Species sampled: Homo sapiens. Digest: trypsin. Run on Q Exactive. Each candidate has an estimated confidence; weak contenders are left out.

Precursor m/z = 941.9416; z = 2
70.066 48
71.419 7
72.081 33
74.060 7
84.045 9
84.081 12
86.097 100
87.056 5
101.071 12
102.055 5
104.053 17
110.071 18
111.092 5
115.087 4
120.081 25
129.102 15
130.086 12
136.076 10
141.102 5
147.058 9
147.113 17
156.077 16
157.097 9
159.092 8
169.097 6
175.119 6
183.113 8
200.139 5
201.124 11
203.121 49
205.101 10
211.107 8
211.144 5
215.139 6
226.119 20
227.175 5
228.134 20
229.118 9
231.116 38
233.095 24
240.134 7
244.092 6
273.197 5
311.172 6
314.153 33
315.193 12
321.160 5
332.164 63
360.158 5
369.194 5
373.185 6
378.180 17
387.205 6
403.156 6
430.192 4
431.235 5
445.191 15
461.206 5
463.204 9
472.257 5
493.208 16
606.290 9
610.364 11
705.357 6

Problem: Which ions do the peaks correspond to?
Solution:
147.113	y1
321.160	y2
378.180	y3
493.208	y4
606.290	y5
705.357	y6
231.116	b2
332.164	b3
463.204	b4
129.102	y1-H2O
130.086	y1-NH3
314.153	b3-H2O
445.191	b4-H2O
203.121	a2
183.113	internal VT-H2O
201.124	internal VT
205.101	internal TM-CO
211.107	internal VE-H2O
229.118	internal VE
233.095	internal TM
244.092	internal DQ
360.158	internal MVE
431.235	internal VTMV
461.206	internal TMVE
472.257	internal QMVI
72.081	immonium V
74.060	immonium T
84.045	immonium E-H2O
84.081	immonium K-NH3
86.097	immonium L/I
101.071	immonium Q
102.055	immonium E
104.053	immonium M

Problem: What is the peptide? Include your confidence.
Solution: MVTMVEIDQMVIDGC[Propionamide]K, probability 0.99

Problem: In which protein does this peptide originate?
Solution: Spermine synthase (SMS, P52788), residues 215 to 230.

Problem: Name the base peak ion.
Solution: Ion: immonium L/I. m/z: 86.097. Corresponds to the immonium ion of leucine or isoleucine.

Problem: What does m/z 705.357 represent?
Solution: What appears at m/z 705.357 is y6, namely the last 6 residues (VIDGCK), charge 1+.

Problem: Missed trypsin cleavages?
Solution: Missed sites: 0.